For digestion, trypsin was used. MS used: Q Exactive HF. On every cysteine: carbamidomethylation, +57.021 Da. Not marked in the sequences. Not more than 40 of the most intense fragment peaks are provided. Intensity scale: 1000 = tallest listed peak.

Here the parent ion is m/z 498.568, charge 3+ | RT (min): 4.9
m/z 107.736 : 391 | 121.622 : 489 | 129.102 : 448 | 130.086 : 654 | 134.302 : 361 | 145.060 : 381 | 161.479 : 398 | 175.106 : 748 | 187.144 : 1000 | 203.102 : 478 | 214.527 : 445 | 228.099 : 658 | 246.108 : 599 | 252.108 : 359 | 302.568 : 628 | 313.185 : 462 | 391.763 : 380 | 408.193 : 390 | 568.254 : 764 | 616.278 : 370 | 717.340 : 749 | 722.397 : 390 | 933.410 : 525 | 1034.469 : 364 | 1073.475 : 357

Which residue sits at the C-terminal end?
Lysine, symbol K.

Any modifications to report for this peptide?
The answer is yes: oxidation on M13.

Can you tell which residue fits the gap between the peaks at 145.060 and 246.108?
Peak-to-peak difference 101.048; matches threonine (T), residue mass 101.048.

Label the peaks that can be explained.
568.254 = y10^2; 717.340 = y6; 175.106 = int TT-28; 228.099 = b3-18; 130.086 = y1-17; 246.108 = b3; 933.410 = y8; 203.102 = int TT; 129.102 = y1-18; 408.193 = y3; 145.060 = b2; 616.278 = y5; 1034.469 = y9; 252.108 = int HN

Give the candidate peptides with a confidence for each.
  SGTLTTSETAHNM(+15.99)K: 99%

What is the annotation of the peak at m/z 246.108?
The annotation at m/z 246.108 is b3, which stands for the first 3 residues (SGT), charge 1+.